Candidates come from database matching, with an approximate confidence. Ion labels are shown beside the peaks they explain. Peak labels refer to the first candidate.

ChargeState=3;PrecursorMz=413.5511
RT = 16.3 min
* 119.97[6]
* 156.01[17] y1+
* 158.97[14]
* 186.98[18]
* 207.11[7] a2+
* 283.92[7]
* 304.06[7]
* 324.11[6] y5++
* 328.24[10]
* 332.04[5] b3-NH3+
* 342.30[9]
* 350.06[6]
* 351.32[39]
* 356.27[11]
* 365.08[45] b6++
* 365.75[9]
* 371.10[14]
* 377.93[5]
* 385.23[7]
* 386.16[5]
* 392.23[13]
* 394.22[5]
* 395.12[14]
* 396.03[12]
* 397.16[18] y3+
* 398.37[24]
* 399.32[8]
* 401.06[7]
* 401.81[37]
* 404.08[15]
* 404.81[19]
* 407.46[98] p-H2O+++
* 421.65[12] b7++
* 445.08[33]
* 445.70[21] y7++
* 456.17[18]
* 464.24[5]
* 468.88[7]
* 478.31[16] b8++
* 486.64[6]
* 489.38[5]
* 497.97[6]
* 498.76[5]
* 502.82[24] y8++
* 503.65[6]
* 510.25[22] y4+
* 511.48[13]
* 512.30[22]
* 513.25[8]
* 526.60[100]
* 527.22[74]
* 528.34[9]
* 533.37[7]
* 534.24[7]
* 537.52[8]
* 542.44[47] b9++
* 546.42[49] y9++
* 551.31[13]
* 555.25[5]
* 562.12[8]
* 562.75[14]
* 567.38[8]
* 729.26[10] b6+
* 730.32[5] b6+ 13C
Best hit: FSNRSHLLQH (0.99)
Modifications: none
Calculated mass: 1237.6316 Da
Intensity explained: 36%
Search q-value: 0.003

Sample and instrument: Experimental condition: run type: standard; material: synthetic tryptic peptide pool. The instrument in this experiment was Orbitrap Fusion ETD; ions were fragmented by CID. Fragment m/z values are accurate only to about 0.5. Sample: chemically synthesised peptides.